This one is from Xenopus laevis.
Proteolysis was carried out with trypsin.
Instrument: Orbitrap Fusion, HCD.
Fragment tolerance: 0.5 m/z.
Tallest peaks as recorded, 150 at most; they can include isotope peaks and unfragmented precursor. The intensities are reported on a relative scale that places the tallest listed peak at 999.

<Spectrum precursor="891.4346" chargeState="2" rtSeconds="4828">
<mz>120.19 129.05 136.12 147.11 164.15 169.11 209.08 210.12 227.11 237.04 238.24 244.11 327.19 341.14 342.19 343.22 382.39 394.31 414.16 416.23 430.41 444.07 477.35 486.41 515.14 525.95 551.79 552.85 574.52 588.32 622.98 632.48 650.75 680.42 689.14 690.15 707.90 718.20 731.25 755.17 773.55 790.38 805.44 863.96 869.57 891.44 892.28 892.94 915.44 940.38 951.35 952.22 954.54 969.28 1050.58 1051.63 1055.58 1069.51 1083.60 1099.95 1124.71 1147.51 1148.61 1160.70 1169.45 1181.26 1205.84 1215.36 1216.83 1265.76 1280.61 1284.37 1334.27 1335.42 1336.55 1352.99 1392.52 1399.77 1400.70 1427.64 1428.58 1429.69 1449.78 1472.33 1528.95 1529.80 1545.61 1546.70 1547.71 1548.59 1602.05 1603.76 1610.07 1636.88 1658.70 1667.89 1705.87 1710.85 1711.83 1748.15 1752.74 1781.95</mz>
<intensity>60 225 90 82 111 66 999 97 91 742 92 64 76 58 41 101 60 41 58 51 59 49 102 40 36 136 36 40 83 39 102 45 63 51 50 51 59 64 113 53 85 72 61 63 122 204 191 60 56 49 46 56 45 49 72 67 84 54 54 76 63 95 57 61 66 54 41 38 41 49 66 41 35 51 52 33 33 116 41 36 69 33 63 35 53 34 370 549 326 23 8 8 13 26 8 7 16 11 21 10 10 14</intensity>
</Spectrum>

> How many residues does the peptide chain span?
It contains 15 residues.

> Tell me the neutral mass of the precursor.
With 1.00728 as the proton mass, (m/z − 1.00728) × 2 = 1780.855 Da.

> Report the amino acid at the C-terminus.
The residue is lysine (K).

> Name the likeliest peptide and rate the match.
{"HVPNDSFFNFFSPVK": "90%"}

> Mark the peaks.
* 120.19 = F immonium
* 129.05 = y1-H2O
* 147.11 = y1
* 209.08 = a2
* 237.04 = b2
* 343.22 = y3
* 773.55 = y13²⁺
* 1335.42 = b11-NH3
* 1336.55 = b11-NH3 M+1
* 1545.61 = y13

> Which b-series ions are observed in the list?
b2.

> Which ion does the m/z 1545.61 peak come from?
It is y13 at m/z 1545.61: the last 13 residues (PNDSFFNFFSPVK), charge 1+.